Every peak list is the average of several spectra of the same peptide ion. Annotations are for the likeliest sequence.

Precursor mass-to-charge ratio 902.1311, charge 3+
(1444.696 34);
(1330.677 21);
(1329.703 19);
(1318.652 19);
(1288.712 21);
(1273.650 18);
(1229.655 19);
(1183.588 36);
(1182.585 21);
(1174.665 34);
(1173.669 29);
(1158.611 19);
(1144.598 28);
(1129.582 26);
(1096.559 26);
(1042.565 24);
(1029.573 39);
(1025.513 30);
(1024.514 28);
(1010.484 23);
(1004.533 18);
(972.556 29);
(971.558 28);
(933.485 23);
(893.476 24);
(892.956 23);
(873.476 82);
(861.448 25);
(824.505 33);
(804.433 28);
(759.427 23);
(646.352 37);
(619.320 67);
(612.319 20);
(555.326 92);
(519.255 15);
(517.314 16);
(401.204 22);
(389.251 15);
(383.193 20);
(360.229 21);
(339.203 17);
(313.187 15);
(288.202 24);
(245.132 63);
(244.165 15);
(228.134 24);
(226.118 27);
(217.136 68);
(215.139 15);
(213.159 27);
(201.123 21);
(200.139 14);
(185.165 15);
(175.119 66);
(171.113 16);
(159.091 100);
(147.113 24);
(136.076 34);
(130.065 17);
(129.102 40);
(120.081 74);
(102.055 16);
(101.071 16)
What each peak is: y1 +R 175.119 | y2 +I 288.202 | y3 +T 389.251 | y4 +Q 517.314 | y5 +E 646.352 | y6 +L 759.427 | y7 +N 873.476 | y8 +V 972.556 | y9 +G 1029.573 | y10 +N(deam) 1144.598 | y11 +E 1273.650 | b7 804.433 | b9 +SL 1004.533 | b12 +QAD 1318.652 | b21^2 1158.611 | b2-H2O 226.118 | b3-H2O 339.203 | int(LAQ) 313.187 | immonium Q 101.071 | immonium E 102.055 | immonium F 120.081
ID: DKLAQFTSLQADLEN(deam)GVNLEQTIR (confidence 0.99)
Modified residues: deamidation on N15
Molecular formula: C116H190N32O42
Monoisotopic mass: 2703.3715 Da
Intensity explained: 33%
Taxon: Escherichia coli
Stretches of unproven order: D1-T7, S8-L9, Q10-D12

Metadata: The sample under study is from Escherichia coli. Precursors were fragmented using HCD.